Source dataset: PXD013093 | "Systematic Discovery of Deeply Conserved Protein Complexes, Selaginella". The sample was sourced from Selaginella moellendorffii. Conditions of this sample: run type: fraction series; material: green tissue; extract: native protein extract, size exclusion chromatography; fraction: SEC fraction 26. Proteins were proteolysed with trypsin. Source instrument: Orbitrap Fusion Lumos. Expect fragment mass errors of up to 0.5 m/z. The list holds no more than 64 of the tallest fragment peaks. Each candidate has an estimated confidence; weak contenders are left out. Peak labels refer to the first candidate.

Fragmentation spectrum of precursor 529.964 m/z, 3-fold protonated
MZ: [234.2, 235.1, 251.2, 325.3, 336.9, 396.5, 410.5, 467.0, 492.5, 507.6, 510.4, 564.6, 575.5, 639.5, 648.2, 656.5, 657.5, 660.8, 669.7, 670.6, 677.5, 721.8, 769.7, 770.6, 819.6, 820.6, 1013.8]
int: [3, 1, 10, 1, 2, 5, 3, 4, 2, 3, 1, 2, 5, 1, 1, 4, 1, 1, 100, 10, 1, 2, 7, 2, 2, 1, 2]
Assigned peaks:
  656.5 y5
  769.7 y6
  1013.8 y8
  507.6 y8²⁺
  564.6 y9²⁺
  669.7 y11²⁺
  492.5 y12³⁺
  251.2 b2
  575.5 b5
  336.9 b6²⁺
  819.6 b7
  410.5 b7²⁺
  467.0 b8²⁺
  721.8 b12²⁺
  657.5 y5 iso1
  770.6 y6 iso1
  820.6 b7 iso1
Best hit: LHPLNPFLQPHFK
Posterior probability: 0.99
Elemental formula: C78H114N20O16 | Matched intensity: 86% | Neutral mass: 1586.870 Da